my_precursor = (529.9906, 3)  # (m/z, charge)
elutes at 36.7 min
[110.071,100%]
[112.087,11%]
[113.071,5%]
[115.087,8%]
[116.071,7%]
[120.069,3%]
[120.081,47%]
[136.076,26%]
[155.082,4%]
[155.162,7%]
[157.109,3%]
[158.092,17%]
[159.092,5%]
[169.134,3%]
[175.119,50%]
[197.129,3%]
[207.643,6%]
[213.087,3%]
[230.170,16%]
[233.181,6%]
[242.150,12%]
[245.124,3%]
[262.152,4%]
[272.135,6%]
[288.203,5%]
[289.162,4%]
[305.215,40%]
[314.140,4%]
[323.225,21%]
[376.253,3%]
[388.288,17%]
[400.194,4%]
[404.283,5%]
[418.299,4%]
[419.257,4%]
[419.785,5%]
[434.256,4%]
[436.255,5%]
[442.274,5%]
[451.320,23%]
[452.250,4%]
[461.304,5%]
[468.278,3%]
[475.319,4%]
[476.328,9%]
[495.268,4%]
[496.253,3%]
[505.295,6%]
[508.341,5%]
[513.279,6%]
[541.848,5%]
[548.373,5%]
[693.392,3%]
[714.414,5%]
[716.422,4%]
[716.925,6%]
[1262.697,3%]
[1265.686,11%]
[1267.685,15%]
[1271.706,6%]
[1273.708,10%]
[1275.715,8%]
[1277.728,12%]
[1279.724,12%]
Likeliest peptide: [TMTpro]-TK[TMTpro]LMLMSR
Probability: 90%
Mods: a TMTpro tag on the N-terminus and a TMTpro tag on K2
Formula: C57[13C]14H128N14[15N]4O17S2
Calculated mass: 1586.9497 Da
Explained intensity: 22%
Backbone bonds with an ion: 5 of 7
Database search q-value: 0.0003
From protein: RNA-binding protein FXR1 (FXR1, P51114)
Taxon: Homo sapiens
Peak labels: 112.087 [immonium R-17], 157.109 [y1-18], 158.092 [y1-17], 175.119 [y1], 245.124 [y2-17], 262.152 [y2], 305.215 [intact tag], 419.785 [b2^2], 476.328 [b3^2], 541.848 [b4^2]

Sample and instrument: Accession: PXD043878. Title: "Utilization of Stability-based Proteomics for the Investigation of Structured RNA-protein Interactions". This sample is of Homo sapiens origin. Recorded for this sample: strain: LNCaP; material: nuclear lysate. Digestion protease: trypsin. Instrument used: Orbitrap Exploris 480. Fragmentation used: HCD.